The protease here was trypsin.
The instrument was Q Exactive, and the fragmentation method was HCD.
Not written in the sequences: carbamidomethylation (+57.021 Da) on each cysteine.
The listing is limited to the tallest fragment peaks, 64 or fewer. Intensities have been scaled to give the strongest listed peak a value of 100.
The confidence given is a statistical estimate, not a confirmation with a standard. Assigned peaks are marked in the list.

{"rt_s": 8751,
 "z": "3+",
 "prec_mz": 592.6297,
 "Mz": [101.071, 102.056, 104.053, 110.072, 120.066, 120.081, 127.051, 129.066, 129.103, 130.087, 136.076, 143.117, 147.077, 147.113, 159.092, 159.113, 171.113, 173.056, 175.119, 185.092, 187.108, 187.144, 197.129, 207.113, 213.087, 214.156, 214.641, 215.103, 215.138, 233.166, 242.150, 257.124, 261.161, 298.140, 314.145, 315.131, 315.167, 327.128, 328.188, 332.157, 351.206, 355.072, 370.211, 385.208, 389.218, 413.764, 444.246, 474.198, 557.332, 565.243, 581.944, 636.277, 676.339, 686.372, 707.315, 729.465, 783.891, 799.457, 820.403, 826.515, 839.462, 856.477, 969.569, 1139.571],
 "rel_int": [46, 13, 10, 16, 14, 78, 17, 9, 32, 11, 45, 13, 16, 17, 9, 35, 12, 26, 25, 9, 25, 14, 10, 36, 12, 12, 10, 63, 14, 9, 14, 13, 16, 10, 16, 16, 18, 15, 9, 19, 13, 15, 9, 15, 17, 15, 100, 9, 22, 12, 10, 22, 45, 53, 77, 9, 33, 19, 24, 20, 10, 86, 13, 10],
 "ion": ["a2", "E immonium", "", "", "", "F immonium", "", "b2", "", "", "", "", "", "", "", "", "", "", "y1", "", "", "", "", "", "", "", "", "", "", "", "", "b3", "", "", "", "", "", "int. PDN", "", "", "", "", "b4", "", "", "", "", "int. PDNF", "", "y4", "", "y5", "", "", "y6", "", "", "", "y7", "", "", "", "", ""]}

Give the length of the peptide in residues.
16 residues in total.

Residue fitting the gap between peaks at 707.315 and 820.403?
The spacing comes out at 113.088. That corresponds to leucine or isoleucine (L/I), residue mass 113.084.

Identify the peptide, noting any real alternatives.
AGQLLPDNFIAACTER
Confidence in the match: 99%

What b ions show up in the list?
b2, b3 and b4.

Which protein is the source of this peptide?
S-formylglutathione hydrolase (ESD, A0A8V0XAV4, Gallus gallus), residues 218 to 233.